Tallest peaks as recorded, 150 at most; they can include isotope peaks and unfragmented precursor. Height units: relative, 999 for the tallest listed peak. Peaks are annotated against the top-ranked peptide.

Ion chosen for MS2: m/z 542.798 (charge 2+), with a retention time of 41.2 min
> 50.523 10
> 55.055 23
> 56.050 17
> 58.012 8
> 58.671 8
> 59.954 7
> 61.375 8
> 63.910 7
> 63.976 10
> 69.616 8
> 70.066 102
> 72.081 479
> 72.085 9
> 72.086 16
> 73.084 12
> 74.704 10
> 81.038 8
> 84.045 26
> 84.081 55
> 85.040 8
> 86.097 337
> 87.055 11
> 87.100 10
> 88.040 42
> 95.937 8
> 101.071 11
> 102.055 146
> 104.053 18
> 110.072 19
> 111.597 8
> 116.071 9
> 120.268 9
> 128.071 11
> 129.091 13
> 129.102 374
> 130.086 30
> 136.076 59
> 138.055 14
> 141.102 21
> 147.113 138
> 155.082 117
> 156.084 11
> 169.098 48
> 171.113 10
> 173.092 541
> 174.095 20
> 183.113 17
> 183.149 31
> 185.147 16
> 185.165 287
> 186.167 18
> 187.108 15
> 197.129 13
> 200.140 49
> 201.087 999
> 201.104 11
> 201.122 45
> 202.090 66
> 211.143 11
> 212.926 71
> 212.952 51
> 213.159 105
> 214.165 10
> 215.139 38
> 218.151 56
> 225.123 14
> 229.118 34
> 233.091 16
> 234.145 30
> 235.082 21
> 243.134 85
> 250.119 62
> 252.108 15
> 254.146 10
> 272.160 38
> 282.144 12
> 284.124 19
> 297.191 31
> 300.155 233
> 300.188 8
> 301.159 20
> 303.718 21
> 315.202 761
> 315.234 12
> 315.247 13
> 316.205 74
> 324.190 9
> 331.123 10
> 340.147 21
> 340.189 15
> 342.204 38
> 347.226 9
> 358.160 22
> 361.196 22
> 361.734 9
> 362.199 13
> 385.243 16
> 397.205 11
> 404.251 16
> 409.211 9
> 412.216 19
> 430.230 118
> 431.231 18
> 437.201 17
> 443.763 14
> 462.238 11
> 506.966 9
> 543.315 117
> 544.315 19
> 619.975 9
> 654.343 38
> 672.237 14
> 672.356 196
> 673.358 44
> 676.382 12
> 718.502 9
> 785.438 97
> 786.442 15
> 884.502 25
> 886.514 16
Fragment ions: 70.066 = P immonium | 72.081 = V immonium | 73.084 = V immonium M+1 | 84.045 = E-H2O immonium | 84.081 = K-NH3 immonium | 86.097 = L/I immonium | 87.100 = L/I immonium M+1 | 88.040 = D immonium | 102.055 = E immonium | 129.102 = y1-H2O | 130.086 = y1-NH3 | 141.102 = int PA-CO | 147.113 = y1 | 169.098 = int PA | 173.092 = a2 | 174.095 = a2 M+1 | 185.165 = int VI-CO | 186.167 = int VI-CO M+1 | 200.140 = y2-H2O | 201.087 = b2 | 201.122 = y2-NH3 | 202.090 = b2 M+1 | 213.159 = int VI | 214.165 = int VI M+1 | 215.139 = int IE-CO | 218.151 = y2 | 225.123 = int IE-H2O | 229.118 = int EV | 243.134 = int IE | 272.160 = y5++ | 282.144 = b3-H2O | 284.124 = int DPA | 297.191 = y3-H2O | 300.155 = b3 | 301.159 = b3 M+1 | 315.202 = y3 | 316.205 = y3 M+1 | 324.190 = int EVI-H2O | 340.147 = int EID-H2O | 342.204 = int EVI | 358.160 = int EID | 397.205 = int IDPA | 412.216 = y4-H2O | 430.230 = y4 | 431.231 = y4 M+1 | 654.343 = y6-H2O | 672.356 = y6 | 673.358 = y6 M+1 | 785.438 = y7 | 786.442 = y7 M+1 | 884.502 = y8
Best match: AEVIEIDPAK (very strong)
Modified residues: none
Elemental formula: C48H81N11O17
Theoretical neutral mass: 1083.5812 Da
Share of listed intensity explained: 82%
Backbone bonds with an ion: 8 of 9

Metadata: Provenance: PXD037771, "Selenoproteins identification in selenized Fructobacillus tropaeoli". Species sampled: Fructobacillus tropaeoli. Recorded for this sample: strain: CRL 2034; material: cell-free extract; medium: MRSf; time: 24 h growth; extract: size-exclusion chromatography selenium peak fraction, trypsin digest. Protease for the digest: trypsin. MS/MS on Q Exactive HF, fragmentation by HCD.